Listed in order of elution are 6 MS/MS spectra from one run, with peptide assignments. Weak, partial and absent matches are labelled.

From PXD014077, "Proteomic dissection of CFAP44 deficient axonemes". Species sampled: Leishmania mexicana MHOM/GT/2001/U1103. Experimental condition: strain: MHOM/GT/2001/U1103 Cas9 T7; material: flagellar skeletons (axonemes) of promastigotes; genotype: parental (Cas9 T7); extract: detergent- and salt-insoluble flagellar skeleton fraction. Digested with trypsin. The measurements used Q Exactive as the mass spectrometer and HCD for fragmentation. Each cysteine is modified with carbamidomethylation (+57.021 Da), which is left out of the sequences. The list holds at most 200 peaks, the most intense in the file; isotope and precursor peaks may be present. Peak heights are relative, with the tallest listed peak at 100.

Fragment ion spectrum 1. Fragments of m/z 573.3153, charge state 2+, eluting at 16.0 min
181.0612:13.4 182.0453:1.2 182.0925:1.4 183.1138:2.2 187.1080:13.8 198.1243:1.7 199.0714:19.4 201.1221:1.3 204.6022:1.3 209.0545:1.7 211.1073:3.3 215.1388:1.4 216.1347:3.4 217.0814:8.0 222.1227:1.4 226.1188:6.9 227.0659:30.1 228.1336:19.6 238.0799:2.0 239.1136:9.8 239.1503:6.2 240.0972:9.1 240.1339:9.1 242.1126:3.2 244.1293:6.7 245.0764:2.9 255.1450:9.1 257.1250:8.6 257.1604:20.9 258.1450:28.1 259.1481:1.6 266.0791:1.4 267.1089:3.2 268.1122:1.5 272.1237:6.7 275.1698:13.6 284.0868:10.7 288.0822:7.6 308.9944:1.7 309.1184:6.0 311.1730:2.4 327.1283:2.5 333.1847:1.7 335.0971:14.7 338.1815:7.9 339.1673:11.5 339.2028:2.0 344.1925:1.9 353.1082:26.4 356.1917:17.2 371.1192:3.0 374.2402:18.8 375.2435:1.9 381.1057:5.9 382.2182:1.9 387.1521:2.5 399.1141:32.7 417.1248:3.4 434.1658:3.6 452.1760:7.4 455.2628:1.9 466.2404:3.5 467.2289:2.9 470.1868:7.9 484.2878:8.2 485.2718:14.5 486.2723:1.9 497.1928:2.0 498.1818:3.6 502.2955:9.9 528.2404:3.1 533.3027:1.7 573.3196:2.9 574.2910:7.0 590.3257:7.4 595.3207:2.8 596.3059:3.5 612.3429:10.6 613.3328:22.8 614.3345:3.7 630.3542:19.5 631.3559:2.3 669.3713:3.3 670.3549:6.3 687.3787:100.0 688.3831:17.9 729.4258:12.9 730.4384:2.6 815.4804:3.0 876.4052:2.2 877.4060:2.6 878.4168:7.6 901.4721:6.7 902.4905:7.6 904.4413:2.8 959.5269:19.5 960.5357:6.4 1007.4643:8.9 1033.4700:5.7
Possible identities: no reliable match
Part of the spectrum fits: EDGDVQQVQK, 2+, precursor 573.27. Ions: 245.0764 b(2), 275.1698 y(2), 374.2402 y(3), 417.1248 b(4), 502.2955 y(4), 630.3542 y(5), 729.4258 y(6), 901.4721 y(8)

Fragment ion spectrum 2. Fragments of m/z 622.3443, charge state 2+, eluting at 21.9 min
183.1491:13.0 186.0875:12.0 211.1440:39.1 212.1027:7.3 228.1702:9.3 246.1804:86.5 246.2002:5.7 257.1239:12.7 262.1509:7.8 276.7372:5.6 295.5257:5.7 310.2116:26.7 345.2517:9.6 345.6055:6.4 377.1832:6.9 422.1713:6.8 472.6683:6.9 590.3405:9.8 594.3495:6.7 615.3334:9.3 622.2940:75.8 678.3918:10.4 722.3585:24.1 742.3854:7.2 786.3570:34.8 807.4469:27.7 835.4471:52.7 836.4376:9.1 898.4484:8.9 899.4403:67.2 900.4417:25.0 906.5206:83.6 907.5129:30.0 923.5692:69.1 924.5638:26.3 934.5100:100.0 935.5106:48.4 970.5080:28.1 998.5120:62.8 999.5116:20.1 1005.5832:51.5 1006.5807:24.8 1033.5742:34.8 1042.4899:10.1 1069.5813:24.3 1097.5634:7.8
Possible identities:
1. AANPM[Oxidation]REIVVK - moderate, 65%
Identified fragments: 246.1804 y(2), 345.2517 y(3), 257.1239 b(3), 786.3570 b(7), 899.4403 b(8), 998.5120 b(9), 1097.5634 b(10), 228.1702 y(2)-H2O, 923.5692 y(8)-CH4SO, 722.3585 b(7)-CH4SO, 835.4471 b(8)-CH4SO, 934.5100 b(9)-CH4SO, 1033.5742 b(10)-CH4SO, 970.5080 a(9), 1069.5813 a(10), 900.4417 b(8) isotope, 935.5106 b(9)-CH4SO isotope, 999.5116 b(9) isotope

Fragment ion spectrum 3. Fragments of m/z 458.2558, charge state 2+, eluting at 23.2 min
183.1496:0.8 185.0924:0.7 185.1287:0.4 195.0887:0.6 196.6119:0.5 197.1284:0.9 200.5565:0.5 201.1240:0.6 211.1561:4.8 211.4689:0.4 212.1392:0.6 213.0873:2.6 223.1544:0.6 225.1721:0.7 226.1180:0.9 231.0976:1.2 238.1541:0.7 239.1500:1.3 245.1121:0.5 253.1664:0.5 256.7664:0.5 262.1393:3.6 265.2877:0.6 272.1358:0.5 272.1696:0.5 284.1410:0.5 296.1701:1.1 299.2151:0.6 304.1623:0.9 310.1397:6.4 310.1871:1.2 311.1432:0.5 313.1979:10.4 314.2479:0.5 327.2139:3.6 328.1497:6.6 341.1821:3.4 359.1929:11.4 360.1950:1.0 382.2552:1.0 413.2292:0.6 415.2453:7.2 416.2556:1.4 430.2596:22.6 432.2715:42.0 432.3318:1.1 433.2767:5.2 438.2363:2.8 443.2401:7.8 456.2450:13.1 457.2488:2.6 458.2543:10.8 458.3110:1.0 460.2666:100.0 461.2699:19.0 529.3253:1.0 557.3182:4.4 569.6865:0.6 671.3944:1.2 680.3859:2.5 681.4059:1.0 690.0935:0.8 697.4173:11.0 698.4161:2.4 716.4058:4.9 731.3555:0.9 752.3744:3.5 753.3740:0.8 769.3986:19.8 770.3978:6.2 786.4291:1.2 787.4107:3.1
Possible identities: not identified

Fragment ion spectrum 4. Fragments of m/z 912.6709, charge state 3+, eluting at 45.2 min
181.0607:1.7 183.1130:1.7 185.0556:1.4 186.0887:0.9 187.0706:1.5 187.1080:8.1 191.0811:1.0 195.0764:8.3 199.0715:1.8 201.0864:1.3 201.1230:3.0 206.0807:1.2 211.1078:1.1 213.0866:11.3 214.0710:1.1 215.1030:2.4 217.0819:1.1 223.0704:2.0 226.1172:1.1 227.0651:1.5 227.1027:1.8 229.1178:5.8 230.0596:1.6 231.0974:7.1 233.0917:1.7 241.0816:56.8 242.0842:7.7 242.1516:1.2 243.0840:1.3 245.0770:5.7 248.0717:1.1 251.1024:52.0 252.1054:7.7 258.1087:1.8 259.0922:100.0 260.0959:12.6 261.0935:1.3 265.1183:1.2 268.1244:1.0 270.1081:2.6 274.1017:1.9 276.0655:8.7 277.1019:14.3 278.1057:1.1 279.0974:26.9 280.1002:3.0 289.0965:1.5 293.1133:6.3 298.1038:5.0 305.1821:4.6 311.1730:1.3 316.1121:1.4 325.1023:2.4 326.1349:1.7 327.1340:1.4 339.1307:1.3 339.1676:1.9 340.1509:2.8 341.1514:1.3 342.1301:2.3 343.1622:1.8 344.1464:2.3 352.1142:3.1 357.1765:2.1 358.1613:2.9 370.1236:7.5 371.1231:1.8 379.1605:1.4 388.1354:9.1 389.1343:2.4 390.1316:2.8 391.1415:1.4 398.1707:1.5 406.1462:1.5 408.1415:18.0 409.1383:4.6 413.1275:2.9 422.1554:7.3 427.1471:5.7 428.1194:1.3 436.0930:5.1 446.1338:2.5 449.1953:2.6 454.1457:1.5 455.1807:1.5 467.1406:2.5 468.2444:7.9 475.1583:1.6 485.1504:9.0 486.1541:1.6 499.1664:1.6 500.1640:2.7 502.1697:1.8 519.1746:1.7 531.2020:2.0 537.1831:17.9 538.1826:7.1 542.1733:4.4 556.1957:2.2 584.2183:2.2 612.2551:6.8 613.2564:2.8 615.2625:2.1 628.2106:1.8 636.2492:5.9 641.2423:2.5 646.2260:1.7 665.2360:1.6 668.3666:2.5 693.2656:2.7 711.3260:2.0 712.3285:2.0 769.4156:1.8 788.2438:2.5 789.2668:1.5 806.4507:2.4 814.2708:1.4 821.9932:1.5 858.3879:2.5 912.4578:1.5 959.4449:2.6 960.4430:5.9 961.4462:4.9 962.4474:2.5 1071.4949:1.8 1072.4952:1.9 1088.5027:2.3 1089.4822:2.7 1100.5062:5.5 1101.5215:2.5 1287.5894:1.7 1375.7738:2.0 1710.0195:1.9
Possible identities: unidentified

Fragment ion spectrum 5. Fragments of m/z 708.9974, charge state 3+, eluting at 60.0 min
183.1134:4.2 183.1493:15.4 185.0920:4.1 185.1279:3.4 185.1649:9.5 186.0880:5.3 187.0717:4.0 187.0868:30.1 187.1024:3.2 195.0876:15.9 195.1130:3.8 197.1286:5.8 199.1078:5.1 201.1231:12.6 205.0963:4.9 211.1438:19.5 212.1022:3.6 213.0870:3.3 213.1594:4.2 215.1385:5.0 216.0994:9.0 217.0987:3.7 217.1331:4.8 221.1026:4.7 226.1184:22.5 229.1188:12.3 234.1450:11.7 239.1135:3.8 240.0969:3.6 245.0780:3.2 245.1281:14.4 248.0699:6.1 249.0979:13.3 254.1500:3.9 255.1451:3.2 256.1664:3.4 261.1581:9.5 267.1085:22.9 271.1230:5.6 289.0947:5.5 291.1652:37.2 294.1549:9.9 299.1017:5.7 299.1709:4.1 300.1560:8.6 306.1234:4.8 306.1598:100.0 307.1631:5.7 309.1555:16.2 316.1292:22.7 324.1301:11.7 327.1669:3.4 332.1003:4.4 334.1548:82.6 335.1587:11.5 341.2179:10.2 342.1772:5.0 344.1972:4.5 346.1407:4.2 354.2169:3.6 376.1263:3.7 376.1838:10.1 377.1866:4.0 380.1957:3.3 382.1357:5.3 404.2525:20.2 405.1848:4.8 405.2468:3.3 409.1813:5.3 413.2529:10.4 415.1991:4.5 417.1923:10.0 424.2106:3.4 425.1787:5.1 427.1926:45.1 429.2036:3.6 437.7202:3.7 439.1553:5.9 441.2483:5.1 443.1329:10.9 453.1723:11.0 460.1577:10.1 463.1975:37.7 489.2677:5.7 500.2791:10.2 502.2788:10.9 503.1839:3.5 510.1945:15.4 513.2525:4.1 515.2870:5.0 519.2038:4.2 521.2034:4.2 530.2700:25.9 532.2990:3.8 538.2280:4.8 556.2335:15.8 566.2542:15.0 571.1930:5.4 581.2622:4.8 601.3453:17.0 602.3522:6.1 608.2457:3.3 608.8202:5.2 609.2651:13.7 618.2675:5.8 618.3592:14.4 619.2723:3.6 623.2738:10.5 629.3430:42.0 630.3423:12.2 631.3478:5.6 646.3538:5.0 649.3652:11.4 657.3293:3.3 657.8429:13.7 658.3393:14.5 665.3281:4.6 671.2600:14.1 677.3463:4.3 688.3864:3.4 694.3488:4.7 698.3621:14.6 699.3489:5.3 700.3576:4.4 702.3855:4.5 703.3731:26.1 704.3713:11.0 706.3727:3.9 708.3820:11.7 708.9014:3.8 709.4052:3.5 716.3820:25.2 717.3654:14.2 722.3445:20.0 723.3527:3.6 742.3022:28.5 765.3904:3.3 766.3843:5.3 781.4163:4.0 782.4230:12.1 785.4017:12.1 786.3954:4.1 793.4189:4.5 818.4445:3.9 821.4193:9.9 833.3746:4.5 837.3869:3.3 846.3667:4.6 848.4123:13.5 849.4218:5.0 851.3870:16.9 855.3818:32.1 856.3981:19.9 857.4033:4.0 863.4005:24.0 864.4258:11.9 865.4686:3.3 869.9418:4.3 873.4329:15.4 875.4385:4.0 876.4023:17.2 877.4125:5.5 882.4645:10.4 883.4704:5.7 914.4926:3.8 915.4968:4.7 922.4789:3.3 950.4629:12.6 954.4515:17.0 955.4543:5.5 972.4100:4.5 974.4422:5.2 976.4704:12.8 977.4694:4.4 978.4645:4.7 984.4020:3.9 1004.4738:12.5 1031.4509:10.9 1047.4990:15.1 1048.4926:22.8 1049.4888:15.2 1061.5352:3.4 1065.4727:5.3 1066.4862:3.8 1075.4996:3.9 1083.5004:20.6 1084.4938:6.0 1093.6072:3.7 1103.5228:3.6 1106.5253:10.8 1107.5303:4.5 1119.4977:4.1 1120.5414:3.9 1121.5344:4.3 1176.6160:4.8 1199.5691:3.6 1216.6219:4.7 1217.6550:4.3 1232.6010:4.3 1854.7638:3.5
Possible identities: unassigned

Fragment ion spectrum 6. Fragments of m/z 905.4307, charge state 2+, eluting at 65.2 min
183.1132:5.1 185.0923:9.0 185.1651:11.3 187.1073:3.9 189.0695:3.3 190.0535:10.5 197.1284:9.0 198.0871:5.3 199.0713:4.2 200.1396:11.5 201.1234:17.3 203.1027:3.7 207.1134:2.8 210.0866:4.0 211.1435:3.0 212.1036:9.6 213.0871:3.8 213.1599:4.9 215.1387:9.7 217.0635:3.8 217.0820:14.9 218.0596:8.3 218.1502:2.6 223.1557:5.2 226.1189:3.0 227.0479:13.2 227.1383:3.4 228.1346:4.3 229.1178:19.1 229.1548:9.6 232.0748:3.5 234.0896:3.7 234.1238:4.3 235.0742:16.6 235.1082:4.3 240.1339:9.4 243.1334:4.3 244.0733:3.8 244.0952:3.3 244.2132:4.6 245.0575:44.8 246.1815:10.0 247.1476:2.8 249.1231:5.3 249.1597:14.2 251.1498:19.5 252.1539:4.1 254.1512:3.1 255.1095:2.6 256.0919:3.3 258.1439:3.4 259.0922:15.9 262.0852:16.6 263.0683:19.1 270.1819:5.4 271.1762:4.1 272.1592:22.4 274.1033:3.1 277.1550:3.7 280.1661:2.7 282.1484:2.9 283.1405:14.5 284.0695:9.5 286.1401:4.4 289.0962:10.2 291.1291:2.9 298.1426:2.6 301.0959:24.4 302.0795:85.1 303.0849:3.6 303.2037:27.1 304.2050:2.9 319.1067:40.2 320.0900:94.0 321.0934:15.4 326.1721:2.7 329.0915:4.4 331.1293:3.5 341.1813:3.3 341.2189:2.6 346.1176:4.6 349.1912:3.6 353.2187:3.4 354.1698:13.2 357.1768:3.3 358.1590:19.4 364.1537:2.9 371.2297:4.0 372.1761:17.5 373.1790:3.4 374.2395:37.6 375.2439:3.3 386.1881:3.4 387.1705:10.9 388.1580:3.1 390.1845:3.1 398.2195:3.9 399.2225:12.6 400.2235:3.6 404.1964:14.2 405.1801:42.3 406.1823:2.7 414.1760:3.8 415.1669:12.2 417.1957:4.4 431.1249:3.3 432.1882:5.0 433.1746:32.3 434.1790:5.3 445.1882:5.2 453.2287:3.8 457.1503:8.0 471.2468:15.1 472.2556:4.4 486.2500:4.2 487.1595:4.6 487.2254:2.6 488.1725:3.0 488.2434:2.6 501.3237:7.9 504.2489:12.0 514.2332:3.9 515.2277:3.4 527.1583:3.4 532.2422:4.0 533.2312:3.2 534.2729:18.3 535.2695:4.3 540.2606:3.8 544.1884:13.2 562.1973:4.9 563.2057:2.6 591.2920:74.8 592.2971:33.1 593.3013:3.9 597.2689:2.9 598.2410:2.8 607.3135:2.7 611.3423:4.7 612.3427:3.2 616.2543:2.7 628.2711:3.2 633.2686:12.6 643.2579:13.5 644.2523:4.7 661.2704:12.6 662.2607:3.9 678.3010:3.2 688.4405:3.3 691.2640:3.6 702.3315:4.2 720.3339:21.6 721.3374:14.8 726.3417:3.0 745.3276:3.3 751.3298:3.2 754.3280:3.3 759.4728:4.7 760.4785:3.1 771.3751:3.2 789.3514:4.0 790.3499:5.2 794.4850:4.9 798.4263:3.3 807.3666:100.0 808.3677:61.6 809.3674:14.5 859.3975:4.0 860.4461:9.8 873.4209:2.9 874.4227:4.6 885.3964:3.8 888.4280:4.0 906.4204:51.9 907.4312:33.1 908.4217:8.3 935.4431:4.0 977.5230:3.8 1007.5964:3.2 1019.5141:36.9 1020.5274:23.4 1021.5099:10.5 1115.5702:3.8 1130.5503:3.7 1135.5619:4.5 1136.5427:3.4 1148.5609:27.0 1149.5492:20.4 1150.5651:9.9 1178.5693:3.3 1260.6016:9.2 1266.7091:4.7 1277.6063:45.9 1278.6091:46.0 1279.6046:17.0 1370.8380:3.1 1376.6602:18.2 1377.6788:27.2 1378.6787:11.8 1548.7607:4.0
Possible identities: unknown